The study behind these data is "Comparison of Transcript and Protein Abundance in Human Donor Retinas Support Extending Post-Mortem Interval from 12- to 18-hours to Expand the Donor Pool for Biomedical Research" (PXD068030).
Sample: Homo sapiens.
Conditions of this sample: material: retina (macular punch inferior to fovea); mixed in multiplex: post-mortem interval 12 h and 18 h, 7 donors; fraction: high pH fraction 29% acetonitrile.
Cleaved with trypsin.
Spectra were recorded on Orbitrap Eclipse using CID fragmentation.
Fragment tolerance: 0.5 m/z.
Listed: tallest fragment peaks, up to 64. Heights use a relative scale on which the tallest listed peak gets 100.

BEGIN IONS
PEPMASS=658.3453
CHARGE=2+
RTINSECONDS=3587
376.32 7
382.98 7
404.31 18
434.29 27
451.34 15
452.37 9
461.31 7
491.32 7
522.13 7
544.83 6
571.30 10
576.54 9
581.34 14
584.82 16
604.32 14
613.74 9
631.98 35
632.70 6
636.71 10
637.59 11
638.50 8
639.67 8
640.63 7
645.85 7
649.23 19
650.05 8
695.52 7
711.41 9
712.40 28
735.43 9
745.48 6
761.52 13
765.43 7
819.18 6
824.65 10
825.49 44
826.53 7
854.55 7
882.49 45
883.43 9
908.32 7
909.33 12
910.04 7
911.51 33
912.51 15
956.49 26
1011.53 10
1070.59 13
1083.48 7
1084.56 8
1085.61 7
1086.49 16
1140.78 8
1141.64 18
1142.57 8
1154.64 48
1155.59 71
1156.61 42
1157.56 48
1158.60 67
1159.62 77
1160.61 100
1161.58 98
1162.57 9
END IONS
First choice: (tmtpro)-EFMLMNAR 0.99
Modifications: a TMTpro tag on the N-terminus | Formula: C51[13C]7H95N13[15N]2O15S2 | Theoretical neutral mass: 1314.6749 Da | Precursor error: +0.9 ppm | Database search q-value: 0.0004 | Protein match: Plasminogen receptor (KT) (PLGRKT, Q9HBL7) | Observed mass: 1314.676 Da | Order taken from the database: none
Ion assignments: 491.32 (y4), 604.32 (y5), 735.43 (y6), 882.49 (y7), 434.29 (b1), 581.34 (b2), 712.40 (b3), 825.49 (b4), 956.49 (b5), 1070.59 (b6), 1141.64 (b7), 649.23 (parent-H2O^2), 826.53 (b4+i), 883.43 (y7+i), 1142.57 (b7+i)